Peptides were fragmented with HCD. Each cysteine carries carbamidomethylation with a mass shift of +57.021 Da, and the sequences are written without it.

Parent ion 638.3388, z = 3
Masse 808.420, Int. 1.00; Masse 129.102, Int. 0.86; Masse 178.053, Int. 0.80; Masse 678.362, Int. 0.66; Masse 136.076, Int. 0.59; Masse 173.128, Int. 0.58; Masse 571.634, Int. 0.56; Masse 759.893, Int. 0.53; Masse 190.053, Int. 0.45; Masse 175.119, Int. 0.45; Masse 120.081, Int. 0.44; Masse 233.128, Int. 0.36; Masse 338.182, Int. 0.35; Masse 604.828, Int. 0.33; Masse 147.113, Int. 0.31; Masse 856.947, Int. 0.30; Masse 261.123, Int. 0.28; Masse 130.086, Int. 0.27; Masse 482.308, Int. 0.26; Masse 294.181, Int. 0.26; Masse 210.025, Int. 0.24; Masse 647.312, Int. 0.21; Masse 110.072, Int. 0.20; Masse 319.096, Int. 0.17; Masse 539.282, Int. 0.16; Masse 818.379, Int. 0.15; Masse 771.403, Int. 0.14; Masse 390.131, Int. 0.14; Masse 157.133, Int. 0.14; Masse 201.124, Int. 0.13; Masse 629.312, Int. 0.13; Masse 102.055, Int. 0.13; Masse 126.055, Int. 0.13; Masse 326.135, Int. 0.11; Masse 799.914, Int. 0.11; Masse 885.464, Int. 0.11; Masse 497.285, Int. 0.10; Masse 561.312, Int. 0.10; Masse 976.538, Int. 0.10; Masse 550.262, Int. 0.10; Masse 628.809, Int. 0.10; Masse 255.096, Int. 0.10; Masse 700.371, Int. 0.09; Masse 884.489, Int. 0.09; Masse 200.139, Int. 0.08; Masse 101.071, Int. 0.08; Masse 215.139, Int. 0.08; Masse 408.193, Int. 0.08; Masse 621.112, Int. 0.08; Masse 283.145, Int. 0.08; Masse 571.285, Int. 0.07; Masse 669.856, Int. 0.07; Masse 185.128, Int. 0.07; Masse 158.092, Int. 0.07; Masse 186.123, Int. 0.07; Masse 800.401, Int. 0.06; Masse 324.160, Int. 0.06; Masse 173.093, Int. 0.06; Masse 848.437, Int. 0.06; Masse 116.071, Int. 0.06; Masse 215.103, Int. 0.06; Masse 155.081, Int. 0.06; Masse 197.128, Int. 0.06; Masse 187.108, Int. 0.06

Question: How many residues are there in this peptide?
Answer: Peptide length = 17 residues.

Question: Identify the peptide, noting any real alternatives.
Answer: SLPPYFSQGPSNRPPIR (prob. 99%)

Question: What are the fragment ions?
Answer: 101.071 imm(Q), 120.081 imm(F), 136.076 imm(Y), 155.081 int(GP), 158.092 y1-NH3, 173.128 a2, 175.119 y1, 201.124 b2, 233.128 int(PY-CO), 261.123 int(PY), 408.193 int(PYF), 482.308 y4, 497.285 y9 2+, 539.282 y14 3+, 561.312 y10 2+, 571.634 y15 3+, 604.828 y11 2+, 678.362 y12 2+, 759.893 y13 2+, 799.914 y14-NH3 2+, 808.420 y14 2+, 848.437 y15-NH3 2+, 856.947 y15 2+, 976.538 y9-NH3